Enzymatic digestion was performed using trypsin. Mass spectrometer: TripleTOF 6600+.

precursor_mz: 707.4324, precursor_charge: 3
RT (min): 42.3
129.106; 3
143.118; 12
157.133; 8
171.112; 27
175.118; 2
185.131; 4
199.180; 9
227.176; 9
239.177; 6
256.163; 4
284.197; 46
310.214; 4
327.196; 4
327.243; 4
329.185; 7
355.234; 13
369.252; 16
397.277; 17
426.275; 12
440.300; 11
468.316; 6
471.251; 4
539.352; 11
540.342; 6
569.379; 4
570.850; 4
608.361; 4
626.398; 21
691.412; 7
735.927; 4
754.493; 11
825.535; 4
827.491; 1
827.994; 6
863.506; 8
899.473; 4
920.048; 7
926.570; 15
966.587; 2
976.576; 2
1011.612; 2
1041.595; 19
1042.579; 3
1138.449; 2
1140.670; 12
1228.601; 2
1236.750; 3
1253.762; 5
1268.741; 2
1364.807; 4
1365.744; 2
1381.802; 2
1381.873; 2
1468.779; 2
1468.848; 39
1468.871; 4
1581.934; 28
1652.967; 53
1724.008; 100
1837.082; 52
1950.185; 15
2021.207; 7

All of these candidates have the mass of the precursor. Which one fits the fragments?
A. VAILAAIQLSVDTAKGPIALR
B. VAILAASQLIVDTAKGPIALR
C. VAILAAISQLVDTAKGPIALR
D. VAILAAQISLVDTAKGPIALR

Option C. The number of matched b and y ions is 21 for A, 21 for B, 24 for C and 21 for D.

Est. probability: 99%
Explained peaks:
143.118,a2+
171.112,b2+
175.118,y1+
199.180,int. IL-CO
227.176,int. IL
284.197,b3+
369.252,int. AILA
397.277,b4+
468.316,b5+
539.352,b6+
569.379,y5+
570.850,y11++
626.398,y6+
691.412,y13++
754.493,y7+
825.535,y8+
926.570,y9+
966.587,y19-H2O++
1041.595,y10+
1140.670,y11+
1236.750,y12-NH3+
1253.762,y12+
1364.807,y13-NH3+
1381.802,y13+
1468.848,y14+
1581.934,y15+
1652.967,y16+
1724.008,y17+
1837.082,y18+
1950.185,y19+
2021.207,y20+